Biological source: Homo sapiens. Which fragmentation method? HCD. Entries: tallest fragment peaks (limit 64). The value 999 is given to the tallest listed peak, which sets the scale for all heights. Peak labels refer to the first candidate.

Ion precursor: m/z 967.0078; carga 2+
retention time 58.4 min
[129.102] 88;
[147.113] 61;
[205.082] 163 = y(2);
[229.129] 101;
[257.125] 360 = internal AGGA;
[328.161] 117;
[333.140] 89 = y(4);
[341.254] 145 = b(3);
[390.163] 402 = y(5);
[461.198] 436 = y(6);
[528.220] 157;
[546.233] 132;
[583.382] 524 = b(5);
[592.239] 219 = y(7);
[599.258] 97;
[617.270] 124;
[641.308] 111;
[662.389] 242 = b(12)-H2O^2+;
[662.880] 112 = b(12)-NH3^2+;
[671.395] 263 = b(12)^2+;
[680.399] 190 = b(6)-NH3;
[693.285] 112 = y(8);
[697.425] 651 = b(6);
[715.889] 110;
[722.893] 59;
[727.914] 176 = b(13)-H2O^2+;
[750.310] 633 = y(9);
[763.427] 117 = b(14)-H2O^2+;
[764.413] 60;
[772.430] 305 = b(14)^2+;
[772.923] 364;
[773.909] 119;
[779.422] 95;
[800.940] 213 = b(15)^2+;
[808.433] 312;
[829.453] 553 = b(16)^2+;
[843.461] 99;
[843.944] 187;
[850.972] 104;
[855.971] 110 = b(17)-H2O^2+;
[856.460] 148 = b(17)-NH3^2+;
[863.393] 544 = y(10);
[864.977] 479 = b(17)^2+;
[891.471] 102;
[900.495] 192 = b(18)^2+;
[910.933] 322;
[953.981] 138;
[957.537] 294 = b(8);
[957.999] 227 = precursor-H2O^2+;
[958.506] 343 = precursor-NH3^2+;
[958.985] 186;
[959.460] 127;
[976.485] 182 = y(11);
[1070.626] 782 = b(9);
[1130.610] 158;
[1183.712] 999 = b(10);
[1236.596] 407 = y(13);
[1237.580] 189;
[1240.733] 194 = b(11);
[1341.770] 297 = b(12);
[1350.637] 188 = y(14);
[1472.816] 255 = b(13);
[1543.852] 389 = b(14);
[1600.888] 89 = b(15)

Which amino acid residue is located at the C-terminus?
Aspartate, written D.

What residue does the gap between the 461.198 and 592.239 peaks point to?
Observed 131.041, residue mass 131.040, matched to methionine (M).

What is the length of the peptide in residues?
Length: 19 residues.

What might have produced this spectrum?
KVIEINPYLLGTMAGGAAD (prob. 99%)

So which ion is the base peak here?
m/z 1183.712 is due to b(10), that is, the first 10 residues (KVIEINPYLL), charge 1+.

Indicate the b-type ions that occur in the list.
b3, b5, b6, b8, b9, b10, b11, b12, b13, b14, b15, b16, b17 and b18.

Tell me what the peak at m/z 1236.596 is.
At m/z 1236.596 the ion is y(13), which denotes the last 13 residues (PYLLGTMAGGAAD), charge 1+.

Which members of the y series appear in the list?
y2, y4, y5, y6, y7, y8, y9, y10, y11, y13 and y14.